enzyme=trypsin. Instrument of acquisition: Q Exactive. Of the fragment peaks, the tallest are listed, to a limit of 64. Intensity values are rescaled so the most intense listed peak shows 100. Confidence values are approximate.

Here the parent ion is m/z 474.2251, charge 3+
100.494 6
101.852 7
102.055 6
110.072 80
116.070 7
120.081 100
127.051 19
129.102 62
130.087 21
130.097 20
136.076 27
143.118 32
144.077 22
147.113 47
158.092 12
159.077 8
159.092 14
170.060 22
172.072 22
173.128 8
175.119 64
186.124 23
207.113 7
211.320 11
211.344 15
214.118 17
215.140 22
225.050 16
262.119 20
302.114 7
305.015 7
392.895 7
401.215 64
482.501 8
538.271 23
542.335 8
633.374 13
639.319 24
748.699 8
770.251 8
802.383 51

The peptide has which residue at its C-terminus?
It is arginine (R).

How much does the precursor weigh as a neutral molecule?
1419.653 Da, found by subtracting 1.00728 from the m/z and multiplying the difference by 3.

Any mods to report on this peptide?
No modification to report.

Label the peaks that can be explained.
y1 +R 175.119
y3 +PE 401.215
y4 +H 538.271
y5 +T 639.319
y6 +Y 802.383
b2 +NG 172.072
y1-NH3 158.092
a2 144.077
internal NV-CO 186.124
internal NV 214.118
internal FN 262.119
imm. E 102.055
imm. H 110.072
imm. F 120.081
imm. Y 136.076

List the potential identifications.
NGSFNVYTHPER (99%)

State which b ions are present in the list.
b2.

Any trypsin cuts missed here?
The peptide contains none.

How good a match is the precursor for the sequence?
Error +0.2 ppm vs. calculated m/z 474.2250.